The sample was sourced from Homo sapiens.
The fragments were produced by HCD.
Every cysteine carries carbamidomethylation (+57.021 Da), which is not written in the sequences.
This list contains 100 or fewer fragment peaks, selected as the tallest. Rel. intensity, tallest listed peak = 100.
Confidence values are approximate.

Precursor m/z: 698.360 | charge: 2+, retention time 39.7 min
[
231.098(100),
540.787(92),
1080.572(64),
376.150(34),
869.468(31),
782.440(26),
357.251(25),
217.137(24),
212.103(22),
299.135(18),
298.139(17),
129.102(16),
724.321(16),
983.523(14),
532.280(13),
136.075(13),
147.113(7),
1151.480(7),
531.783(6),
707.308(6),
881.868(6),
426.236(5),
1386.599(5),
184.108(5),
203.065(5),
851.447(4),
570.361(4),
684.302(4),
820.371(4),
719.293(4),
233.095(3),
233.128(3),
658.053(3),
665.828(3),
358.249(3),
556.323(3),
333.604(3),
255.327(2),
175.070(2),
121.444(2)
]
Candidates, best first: {"DSIPNSPDNVPLK": "very high"}
Elemental formula: C60H98N16O22
Backbone bonds with an ion: 8 of 12
Protein match: Tumor necrosis factor ligand superfamily member 8 (TNFSF8, P32971)
Organism: Homo sapiens
Fragment ions:
m/z 129.102: y(1)-H2O
m/z 147.113: y(1)
m/z 175.070: a(2)
m/z 184.108: internal PN-CO
m/z 203.065: b(2)
m/z 212.103: internal PN
m/z 298.139: b(3)-H2O
m/z 299.135: internal PNS
m/z 357.251: y(3)
m/z 426.236: y(8)-H2O^2+
m/z 531.783: y(10)-H2O^2+
m/z 532.280: y(10)-NH3^2+
m/z 540.787: y(10)^2+
m/z 570.361: y(5)
m/z 782.440: y(7)
m/z 851.447: y(8)-H2O
m/z 869.468: y(8)
m/z 983.523: y(9)
m/z 1080.572: y(10)